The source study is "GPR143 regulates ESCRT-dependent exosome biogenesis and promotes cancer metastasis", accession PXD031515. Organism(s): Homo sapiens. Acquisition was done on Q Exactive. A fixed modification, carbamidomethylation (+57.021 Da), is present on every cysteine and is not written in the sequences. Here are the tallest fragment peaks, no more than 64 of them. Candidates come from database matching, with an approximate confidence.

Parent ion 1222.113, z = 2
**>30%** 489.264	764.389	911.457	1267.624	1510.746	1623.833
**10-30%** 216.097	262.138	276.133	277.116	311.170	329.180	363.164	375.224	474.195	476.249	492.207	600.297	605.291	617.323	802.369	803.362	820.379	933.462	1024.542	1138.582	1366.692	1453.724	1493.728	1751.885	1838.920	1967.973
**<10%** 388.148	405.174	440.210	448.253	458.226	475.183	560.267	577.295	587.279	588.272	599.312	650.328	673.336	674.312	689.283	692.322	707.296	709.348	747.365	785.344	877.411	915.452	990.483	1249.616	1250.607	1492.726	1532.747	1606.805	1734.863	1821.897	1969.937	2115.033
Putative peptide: none found